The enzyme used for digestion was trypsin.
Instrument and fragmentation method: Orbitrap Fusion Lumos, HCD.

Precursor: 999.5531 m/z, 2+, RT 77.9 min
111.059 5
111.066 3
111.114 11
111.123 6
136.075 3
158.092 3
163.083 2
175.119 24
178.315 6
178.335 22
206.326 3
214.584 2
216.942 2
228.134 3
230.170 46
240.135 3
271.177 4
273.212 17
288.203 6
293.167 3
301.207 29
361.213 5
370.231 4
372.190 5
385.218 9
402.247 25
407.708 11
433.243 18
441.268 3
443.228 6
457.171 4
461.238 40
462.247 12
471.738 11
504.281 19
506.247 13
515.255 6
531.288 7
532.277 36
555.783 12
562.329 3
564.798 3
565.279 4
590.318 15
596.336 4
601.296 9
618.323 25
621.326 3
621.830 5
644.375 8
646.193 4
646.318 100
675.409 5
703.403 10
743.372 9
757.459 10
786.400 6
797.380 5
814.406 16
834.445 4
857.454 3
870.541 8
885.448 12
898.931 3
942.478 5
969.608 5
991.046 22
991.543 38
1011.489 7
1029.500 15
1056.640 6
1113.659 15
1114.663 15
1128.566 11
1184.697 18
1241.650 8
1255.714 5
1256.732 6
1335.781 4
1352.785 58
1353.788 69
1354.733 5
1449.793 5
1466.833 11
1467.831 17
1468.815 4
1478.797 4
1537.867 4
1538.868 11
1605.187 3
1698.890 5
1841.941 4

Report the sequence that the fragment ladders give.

The precursor is at m/z 999.5531, its charge is 2+, and its neutral mass is 1997.092 Da.

For the y series, read from the C-terminus and start from water plus a proton (19.018):
y1 175.119: +156.101 = R
y2 288.203: +113.084 = L/I
y3 402.247: +114.044 = N
y4 531.288: +129.041 = E
y5 644.375: +113.087 = L/I
y6 757.459: +113.084 = L/I
y7 870.541: +113.082 = L/I
y8 969.608: +99.067 = V
y9 1056.640: +87.032 = S
y10 1113.659: +57.019 = G
y11 1184.697: +71.038 = A
y13 1352.785: +168.088 = a gap that may be A + P (this step gives no order)
y14 1466.833: +114.048 = N
y15 1537.867: +71.034 = A
From the final y ion to the whole peptide (MH+): 460.23 = a gap that may be A + C(+57.02), after taking off the terminal +229.16 (this step gives no order)

b series from the N-terminal end, starting value H+ (1.007):
b1 301.207: +300.200 = A with the terminal +229.16
b2 461.238: +160.031 = C(+57.02)
b3 532.277: +71.039 = A
b4 646.318: +114.041 = N
b5 743.372: +97.054 = P
b6 814.406: +71.034 = A
b7 885.448: +71.042 = A
b9 1029.500: +144.052 = a gap that may be G + S (this step gives no order)
b10 1128.566: +99.066 = V
b11 1241.650: +113.084 = L/I
b12 1354.733: +113.083 = L/I
b13 1467.831: +113.098 = L/I

Record: peptide [TMT6plex]-AC[Carbamidomethyl]ANPAAGSVILLENLR, matched; mass 1997.093 Da, calculated. The ladders do not distinguish L from I.

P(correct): 99%
Peak annotations: 646.32: b4; 1353.79: y13 13C; 1352.79: y13; 230.17: intact tag; 461.24: b2; 991.54: precursor-NH3++ 13C; 532.28: b3; 301.21: b1; 618.32: a4; 402.25: y3; 175.12: y1; 991.05: precursor-NH3++; 504.28: a3; 1184.70: y11; 433.24: a2; 273.21: a1; 1467.83: b13; 814.41: b6; 1114.66: y10 13C; 1029.50: b9; 1113.66: y10; 885.45: b7; 1466.83: y14; 1128.57: b10; 757.46: y6; 743.37: b5; 385.22: y3-NH3; 870.54: y7; 1241.65: b11; 644.38: y5; 1011.49: b9-H2O; 531.29: y4; 1056.64: y9; 443.23: b2-H2O; 288.20: y2; 969.61: y8; 1354.73: b12; 797.38: b6-NH3; 271.18: y2-NH3; 1537.87: y15; 857.45: a7; 240.14: int PAA; 228.13: int NL; 158.09: y1-NH3